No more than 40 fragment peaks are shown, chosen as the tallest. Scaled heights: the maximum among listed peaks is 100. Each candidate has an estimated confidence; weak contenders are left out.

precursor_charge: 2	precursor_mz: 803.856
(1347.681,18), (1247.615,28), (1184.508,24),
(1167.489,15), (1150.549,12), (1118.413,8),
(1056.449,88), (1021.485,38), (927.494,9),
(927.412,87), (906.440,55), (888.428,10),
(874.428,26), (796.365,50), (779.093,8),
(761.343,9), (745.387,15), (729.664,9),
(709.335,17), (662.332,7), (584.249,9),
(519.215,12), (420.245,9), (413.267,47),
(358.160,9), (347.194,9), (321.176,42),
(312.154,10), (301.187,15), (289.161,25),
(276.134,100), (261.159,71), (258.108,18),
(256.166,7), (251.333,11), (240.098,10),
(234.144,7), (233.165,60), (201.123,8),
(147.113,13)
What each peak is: y1 +K at 147.11, y2 +S at 234.14, y3 +S at 321.18, y4 +V at 420.25, y7 +SSD at 709.34, y8 +S at 796.37, y9 +M at 927.41, y10 +E at 1056.45, y11 +Q at 1184.51, b3 +GAF at 276.13, y11-NH3 at 1167.49, y11-NH3^2+ at 584.25, internal QE-H2O at 240.10, internal QE at 258.11
First choice: GAFFQEMSSSDVSSK
Chance of being right: 99%
Other contenders: none
Mods: none
Formula: C68H103N17O26S
Share of listed intensity explained: 48%
Cleavages seen: 10 of 14
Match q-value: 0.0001
Species: Mus musculus
Measured neutral mass: 1605.697 Da

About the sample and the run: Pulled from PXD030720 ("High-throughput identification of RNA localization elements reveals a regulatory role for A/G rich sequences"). Species sampled: Mus musculus. Sample details: material: RNA pull-down eluate from differentiated neuronal cell lysate; extract: desthiobiotinylated RNA affinity purification. The peptides come from proteins digested with trypsin. Recorded on Q Exactive HF. Processing: isotope clusters collapsed and converted to charge 1; other peaks left as measured.